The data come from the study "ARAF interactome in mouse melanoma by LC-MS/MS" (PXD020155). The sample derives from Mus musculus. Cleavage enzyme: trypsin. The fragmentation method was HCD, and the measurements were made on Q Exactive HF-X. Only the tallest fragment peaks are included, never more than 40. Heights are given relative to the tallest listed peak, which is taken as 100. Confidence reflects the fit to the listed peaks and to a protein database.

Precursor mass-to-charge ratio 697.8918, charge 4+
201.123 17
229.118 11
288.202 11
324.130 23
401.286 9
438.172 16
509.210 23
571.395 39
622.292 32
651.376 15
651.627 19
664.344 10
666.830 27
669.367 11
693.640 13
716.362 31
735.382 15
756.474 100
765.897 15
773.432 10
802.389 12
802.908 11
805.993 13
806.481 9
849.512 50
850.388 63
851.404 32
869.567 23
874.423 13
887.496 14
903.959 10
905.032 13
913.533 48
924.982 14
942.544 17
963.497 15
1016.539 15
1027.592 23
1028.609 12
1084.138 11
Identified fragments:
288.202,y(2)
401.286,y(3)
571.395,y(5)
756.474,y(7)
869.567,y(8)
805.993,y(15)++
849.512,y(16)++
913.533,y(17)++
1027.592,y(19)++
1084.138,y(20)++
651.376,y(24)++++
324.130,b(3)
438.172,b(4)
509.210,b(5)
622.292,b(6)
735.382,b(7)
963.497,b(9)
903.959,b(17)++
905.032,y(17)-NH3++
693.640,p-NH3++++
201.123,int LD-CO
229.118,int LD
651.627,y(24)++++ iso1
Putative IDs:
- DAHNALLDIQSSGRAKELLGQGLLLR [very high]
PTMs: none; Chemical formula: C120H206N38O38; Monoisotopic mass: 2787.5355 Da; Precursor mass error: +0.9 ppm; Bond coverage: 15 of 25; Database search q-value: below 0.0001; Protein: Eukaryotic translation initiation factor 3 subunit C (Eif3c, Q8R1B4); Location: 626-651; Organism: Mus musculus; Precursor neutral mass: 2787.538 Da